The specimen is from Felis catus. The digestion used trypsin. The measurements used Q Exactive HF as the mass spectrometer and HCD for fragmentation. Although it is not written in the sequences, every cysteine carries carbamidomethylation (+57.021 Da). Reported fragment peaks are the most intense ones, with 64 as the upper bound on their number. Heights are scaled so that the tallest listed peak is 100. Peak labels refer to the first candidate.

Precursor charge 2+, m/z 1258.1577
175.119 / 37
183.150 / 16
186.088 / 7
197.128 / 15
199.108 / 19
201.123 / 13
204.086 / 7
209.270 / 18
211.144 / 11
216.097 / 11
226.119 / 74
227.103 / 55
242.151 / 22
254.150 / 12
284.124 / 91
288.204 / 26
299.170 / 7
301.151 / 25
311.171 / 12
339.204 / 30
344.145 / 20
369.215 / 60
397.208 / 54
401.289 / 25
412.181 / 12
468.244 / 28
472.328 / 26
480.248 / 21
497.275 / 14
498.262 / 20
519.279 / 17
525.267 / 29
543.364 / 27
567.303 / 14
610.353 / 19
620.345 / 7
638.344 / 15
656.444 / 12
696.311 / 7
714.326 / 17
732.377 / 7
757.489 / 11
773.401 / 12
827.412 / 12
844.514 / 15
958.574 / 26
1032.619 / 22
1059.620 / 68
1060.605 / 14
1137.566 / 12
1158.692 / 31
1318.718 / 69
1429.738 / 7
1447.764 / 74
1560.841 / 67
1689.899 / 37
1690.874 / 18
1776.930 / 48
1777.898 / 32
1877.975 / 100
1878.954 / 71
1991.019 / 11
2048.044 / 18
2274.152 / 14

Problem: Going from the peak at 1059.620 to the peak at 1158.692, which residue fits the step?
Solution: The two peaks differ by 99.072; this matches valine (V), residue mass 99.068.

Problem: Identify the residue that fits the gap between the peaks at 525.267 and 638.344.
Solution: Observed difference: 113.077. Matching residue: leucine or isoleucine (L/I). Residue mass: 113.084.

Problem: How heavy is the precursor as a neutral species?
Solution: 2514.301 Da, the result of (m/z minus 1.00728) times 2.

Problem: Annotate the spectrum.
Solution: y(1) = 175.119 | y(2) = 288.204 | y(3) = 401.289 | y(4) = 472.328 | y(5) = 543.364 | y(6) = 656.444 | y(7) = 757.489 | y(8) = 844.514 | y(9) = 958.574 | y(10) = 1059.620 | y(11) = 1158.692 | y(12) = 1318.718 | y(13) = 1447.764 | y(14) = 1560.841 | y(15) = 1689.899 | y(16) = 1776.930 | y(17) = 1877.975 | y(18) = 1991.019 | y(19) = 2048.044 | y(21) = 2274.152 | y(21)++ = 1137.566 | b(3) = 242.151 | b(4) = 339.204 | b(5) = 468.244 | b(6) = 525.267 | b(7) = 638.344 | y(13)-H2O = 1429.738 | b(7)-H2O = 620.345 | a(6) = 497.275 | a(7) = 610.353 | internal LP-CO = 183.150 | internal PE-CO = 199.108 | internal VT = 201.123 | internal LP = 211.144 | internal TN = 216.097 | internal PE = 227.103 | internal PEG = 284.124 | internal LPEG = 397.208

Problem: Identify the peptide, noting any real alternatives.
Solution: GALPEGITSELECVTNSTLAAIIR [99%]

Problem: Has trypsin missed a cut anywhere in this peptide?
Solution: No.

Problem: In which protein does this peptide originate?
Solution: Wiskott-Aldrich syndrome protein family member (WASF3, A0ABI7Z6V9), residues 16 to 39.

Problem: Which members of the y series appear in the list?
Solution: y1, y2, y3, y4, y5, y6, y7, y8, y9, y10, y11, y12, y13, y14, y15, y16, y17, y18, y19 and y21.

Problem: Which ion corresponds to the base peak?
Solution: m/z 1877.975, ion y(17), the last 17 residues (TSELECVTNSTLAAIIR), charge 1+.